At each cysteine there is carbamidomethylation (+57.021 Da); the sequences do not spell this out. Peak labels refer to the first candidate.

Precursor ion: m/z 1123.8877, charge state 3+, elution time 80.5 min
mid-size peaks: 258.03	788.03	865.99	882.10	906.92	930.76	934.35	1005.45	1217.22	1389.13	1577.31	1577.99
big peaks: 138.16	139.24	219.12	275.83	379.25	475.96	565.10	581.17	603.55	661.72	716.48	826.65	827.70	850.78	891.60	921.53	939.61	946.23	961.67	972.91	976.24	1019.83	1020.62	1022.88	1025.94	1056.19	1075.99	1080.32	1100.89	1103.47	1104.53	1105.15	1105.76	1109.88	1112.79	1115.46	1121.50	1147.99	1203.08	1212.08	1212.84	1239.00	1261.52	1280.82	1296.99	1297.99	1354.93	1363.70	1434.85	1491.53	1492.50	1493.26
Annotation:
| m/z | ion |
|---|---|
| 475.96 | y9++ |
| 581.17 | y11++ +PL |
| 826.65 | y15++ |
| 1075.99 | y20++ |
| 1147.99 | y22++ +SG |
| 1212.08 | y23++ +Q |
| 1261.52 | y24++ +V |
| 1296.99 | y25++ +A |
| 1491.53 | y28++ +NCD |
| 219.12 | b2+ +AM[+15.9949] |
| 1025.94 | b20++ |
| 258.03 | b3-H2O+ |
| 972.91 | b19-H2O++ |
First choice: AM[+15.9949]GLNCDAVQSGISGLQPFSCPLPSPRPLGAR [highly likely]
Share of listed intensity explained: 30% | Bonds covered: 11 of 31 | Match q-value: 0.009 | Taxon: Methylorubrum extorquens | Precursor neutral mass: 3368.641 Da | Order taken from the database: A1-M2, G3-L4, N5-D7, S11-G12, I13-Q17, P18-S20, P22-L23, P24-R32

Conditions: Organism of origin: Methylorubrum extorquens PA1. Experimental condition: strain: PA1; material: bacterial cells; setting: in planta (Arabidopsis thaliana phyllosphere). Cleavage enzyme: trypsin. The measurements used Orbitrap Fusion as the mass spectrometer and HCD for fragmentation. Expect fragment mass errors of up to 0.5 m/z.